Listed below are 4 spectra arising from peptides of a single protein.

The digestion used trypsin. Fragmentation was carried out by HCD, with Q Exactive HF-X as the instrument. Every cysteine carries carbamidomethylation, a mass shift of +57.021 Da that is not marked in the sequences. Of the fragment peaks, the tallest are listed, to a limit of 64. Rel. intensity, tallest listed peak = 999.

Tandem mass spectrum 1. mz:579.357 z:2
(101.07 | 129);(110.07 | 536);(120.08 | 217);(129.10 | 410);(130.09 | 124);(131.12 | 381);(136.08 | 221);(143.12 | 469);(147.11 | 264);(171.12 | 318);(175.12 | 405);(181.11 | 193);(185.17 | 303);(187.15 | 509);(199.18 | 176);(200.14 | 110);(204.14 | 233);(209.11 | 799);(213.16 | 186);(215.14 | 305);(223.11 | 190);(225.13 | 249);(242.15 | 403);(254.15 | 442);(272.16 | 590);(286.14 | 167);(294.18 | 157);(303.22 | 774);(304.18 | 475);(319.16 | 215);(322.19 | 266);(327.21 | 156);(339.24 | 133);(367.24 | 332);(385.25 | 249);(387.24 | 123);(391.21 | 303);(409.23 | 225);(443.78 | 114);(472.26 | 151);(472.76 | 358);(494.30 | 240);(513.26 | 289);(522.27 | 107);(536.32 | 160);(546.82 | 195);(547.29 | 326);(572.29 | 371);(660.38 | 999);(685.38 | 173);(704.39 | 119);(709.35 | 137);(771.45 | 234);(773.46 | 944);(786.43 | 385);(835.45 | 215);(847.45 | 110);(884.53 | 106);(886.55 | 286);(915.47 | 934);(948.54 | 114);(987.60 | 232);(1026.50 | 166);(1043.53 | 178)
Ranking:
- GLTLIIEDKR, probability 0.99
Labelled peaks: y1 (175.12), y2 (303.22), y4 (547.29), y5 (660.38), y6 (773.46), y6(2+) (387.24), y7 (886.55), y7(2+) (443.78), y8 (987.60), y8(2+) (494.30), b2 (171.12), b3 (272.16), b4 (385.25), b3-H2O (254.15), b4-H2O (367.24), a2 (143.12)
Apparently also in the isolation window: IQETLYFSR/2 at m/z 578.81, with b2 (242.15), y3 (409.23), y4 (572.29), y5 (685.38), y6 (786.43), y7 (915.47), y8 (1043.53)

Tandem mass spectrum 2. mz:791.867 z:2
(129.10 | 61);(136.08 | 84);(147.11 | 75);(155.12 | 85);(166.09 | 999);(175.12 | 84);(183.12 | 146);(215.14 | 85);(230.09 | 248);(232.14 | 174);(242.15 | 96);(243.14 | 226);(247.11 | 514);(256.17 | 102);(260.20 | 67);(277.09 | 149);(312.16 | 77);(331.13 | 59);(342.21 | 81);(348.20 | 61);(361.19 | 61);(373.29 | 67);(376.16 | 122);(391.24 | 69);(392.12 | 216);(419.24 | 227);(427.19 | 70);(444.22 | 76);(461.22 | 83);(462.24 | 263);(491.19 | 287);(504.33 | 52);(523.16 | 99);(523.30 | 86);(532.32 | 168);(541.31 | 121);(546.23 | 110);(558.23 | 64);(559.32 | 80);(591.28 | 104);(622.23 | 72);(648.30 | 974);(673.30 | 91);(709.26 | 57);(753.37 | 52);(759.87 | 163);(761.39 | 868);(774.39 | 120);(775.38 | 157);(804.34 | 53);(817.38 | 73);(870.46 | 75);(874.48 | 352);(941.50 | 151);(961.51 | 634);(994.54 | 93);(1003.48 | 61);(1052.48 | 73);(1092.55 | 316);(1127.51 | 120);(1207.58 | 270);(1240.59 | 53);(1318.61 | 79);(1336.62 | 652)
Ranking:
- VM(ox)EDMSIIGETEGR, probability 0.99
Labelled peaks: y1 (175.12), y2 (232.14), y3 (361.19), y4 (462.24), y5 (591.28), y6 (648.30), y7 (761.39), y8 (874.48), y9 (961.51), y10 (1092.55), y11 (1207.58), y12 (1336.62), b2 (247.11), b3 (376.16), b4 (491.19), b5 (622.23), b6 (709.26), y12-H2O (1318.61), b2-CH4SO (183.12), b3-CH4SO (312.16), b4-CH4SO (427.19), b5-CH4SO (558.23), b7-H2O (804.34), precursor-CH4SO(2+) (759.87), M(ox)E internal (277.09), M(ox)ED internal (392.12), M(ox)EDM internal (523.16)

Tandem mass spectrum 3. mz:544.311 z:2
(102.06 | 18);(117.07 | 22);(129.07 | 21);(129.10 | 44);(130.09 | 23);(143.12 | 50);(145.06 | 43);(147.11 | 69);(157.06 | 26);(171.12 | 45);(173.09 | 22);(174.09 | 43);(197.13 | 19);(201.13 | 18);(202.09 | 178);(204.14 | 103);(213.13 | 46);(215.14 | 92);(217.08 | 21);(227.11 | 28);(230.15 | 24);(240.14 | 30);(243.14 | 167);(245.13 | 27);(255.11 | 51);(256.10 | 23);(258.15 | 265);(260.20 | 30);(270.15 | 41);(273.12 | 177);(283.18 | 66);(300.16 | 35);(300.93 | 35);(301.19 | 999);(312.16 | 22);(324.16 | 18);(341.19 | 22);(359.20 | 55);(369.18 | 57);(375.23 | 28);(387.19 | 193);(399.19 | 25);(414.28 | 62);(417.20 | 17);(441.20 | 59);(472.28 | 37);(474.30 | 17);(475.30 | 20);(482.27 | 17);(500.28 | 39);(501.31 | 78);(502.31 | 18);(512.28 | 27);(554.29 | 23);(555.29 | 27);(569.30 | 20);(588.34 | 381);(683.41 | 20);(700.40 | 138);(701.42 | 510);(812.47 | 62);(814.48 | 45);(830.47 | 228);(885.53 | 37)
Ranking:
- SGLEISSLPGK, probability 0.99
Labelled peaks: y1 (147.11), y2 (204.14), y3 (301.19), y4 (414.28), y5 (501.31), y6 (588.34), y8 (830.47), y9(2+) (472.28), b2 (145.06), b3 (258.15), b4 (387.19), b5 (500.28), y1-H2O (129.10), y1-NH3 (130.09), y3-H2O (283.18), y8-H2O (812.47), b3-H2O (240.14), b4-H2O (369.18), b5-H2O (482.27), b6-H2O (569.30), a2 (117.07), a3 (230.15), a4 (359.20), GL-CO internal (143.12), GL internal (171.12), IS internal (201.13), LE-CO internal (215.14), LE internal (243.14), GLE internal (300.16), EISS internal (417.20), E immonium (102.06)

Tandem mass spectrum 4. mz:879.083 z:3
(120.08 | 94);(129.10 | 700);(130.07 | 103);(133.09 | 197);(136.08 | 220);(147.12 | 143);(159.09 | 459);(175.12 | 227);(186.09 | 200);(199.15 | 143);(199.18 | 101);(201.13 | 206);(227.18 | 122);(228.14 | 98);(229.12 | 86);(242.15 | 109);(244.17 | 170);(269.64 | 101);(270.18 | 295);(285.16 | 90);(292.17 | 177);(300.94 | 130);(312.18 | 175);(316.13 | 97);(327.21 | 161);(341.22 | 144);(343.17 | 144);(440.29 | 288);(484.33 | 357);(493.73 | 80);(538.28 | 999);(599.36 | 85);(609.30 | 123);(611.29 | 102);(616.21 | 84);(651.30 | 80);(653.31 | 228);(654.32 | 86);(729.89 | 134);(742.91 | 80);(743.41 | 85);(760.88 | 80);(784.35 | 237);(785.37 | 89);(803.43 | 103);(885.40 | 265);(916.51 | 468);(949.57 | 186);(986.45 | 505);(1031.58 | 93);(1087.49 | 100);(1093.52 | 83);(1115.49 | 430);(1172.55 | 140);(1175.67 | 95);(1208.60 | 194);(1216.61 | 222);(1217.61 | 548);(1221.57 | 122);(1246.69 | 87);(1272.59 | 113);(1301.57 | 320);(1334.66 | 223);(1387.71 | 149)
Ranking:
- YKGLGEMNAEQLWETTMDPEHR, probability 0.99
Labelled peaks: y1 (175.12), y2 (312.18), y4 (538.28), y4(2+) (269.64), y5 (653.31), y6 (784.35), y7 (885.40), y8 (986.45), y8(2+) (493.73), y9 (1115.49), y10 (1301.57), y10(2+) (651.30), y18(2+) (1087.49), y20(2+) (1172.55), b2 (292.17), b10 (1093.52), b11 (1221.57), b11(2+) (611.29), b12 (1334.66), b13(2+) (760.88), NA internal (186.09), GLG internal (228.14), QL internal (242.15), WE internal (316.13), Y immonium (136.08), W immonium (159.09)

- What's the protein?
  DNA gyrase subunit B (gyrB, A0A1D2L125, Brochothrix thermosphacta).

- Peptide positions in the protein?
  VMEDMSIIGETEGR (160-173), GLTLIIEDKR (210-219), SGLEISSLPGK (408-418), YKGLGEMNAEQLWETTMDPEHR (581-602).

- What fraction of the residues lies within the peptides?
  The sequence coverage is 57 of 646 residues, equal to 9%.